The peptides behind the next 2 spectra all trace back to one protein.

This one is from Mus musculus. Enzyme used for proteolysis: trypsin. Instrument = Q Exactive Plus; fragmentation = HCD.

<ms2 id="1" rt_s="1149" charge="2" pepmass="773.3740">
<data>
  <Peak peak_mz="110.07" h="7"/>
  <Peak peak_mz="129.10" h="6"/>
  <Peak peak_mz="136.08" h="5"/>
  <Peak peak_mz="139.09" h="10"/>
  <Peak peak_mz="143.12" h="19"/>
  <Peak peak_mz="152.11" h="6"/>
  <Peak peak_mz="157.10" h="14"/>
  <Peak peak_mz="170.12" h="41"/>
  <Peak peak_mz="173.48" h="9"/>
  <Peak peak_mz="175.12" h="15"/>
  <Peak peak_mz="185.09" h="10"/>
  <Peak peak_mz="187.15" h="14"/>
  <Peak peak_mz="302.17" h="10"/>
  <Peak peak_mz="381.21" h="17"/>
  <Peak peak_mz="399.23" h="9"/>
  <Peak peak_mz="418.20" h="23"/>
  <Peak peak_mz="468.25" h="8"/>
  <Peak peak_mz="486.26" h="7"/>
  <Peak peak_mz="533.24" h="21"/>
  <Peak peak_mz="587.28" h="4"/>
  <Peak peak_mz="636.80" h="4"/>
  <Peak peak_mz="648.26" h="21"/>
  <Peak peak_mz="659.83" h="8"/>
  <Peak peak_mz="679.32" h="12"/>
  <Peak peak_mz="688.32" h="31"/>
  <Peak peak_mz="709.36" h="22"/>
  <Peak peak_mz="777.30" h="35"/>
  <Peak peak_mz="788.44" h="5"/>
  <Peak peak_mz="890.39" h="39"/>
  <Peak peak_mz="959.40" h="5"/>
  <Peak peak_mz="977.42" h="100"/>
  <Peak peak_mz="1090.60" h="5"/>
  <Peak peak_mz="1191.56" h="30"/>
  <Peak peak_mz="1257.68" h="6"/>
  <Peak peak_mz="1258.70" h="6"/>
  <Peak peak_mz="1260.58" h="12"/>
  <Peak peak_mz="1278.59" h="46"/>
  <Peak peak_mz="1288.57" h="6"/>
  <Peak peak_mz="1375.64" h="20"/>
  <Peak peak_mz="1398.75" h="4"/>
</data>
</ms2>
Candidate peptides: {"GLPSK[+86.0368]SLEDDNER": "90%"}
Identified fragments: 143.12 (a2) | 157.10 (internal PS-CO) | 175.12 (y1) | 185.09 (internal PS) | 302.17 (internal SK[+86.0368]) | 381.21 (internal PSK[+86.0368]-H2O) | 399.23 (internal PSK[+86.0368]) | 418.20 (y3) | 486.26 (internal PSK[+86.0368]S) | 533.24 (y4) | 587.28 (y9-H2O^2+) | 648.26 (y5) | 679.32 (y11-H2O^2+) | 688.32 (y11^2+) | 777.30 (y6) | 890.39 (y7) | 977.42 (y8) | 1191.56 (y9) | 1260.58 (y10-H2O) | 1278.59 (y10) | 1375.64 (y11)

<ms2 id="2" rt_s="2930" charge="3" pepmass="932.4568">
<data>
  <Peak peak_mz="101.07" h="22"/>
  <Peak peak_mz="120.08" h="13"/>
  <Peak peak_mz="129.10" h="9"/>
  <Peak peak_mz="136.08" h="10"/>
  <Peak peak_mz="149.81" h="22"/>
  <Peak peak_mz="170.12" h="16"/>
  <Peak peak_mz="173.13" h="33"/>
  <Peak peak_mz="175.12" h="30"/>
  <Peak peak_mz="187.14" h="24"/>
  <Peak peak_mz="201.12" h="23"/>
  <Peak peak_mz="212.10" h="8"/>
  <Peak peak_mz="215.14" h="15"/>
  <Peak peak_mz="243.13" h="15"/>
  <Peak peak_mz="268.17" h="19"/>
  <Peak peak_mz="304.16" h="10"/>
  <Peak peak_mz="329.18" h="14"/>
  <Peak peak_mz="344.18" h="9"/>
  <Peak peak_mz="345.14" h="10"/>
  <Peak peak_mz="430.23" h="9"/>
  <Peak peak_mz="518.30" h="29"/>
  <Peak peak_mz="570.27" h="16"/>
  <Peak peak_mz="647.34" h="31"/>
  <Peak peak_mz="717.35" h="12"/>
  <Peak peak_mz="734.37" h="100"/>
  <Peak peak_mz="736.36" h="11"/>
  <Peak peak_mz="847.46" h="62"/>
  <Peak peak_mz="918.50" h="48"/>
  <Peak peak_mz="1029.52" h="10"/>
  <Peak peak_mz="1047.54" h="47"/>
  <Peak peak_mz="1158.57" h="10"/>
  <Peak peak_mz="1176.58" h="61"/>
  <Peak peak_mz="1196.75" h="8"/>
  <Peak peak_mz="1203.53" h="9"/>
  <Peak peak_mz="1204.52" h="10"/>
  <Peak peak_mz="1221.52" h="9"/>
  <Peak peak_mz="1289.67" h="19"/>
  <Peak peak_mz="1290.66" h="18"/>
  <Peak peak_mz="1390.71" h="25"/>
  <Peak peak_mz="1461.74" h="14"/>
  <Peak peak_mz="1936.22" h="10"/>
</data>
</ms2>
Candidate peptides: {"SLQTDSSNTDTALATLEEALSEK[+86.0368]ER": "90%"}
Identified fragments: 101.07 (imm Q) | 173.13 (a2) | 175.12 (y1) | 187.14 (internal TL-CO) | 201.12 (b2) | 215.14 (internal TL) | 243.13 (internal LE) | 304.16 (y2) | 329.18 (b3) | 344.18 (internal EK[+86.0368]) | 345.14 (internal QTD) | 430.23 (b4) | 518.30 (y3) | 647.34 (y4) | 717.35 (y5-NH3) | 734.37 (y5) | 847.46 (y6) | 918.50 (y7) | 1029.52 (y8-H2O) | 1047.54 (y8) | 1158.57 (y9-H2O) | 1176.58 (y9) | 1203.53 (b12-H2O) | 1221.52 (b12) | 1289.67 (y10) | 1390.71 (y11) | 1461.74 (y12)

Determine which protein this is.
ERC protein 2 (Erc2, Q6PH08).

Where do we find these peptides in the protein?
GLPSKSLEDDNER (316-328), SLQTDSSNTDTALATLEEALSEKER (571-595).

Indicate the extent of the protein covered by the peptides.
38 of 957 residues, which is 4%.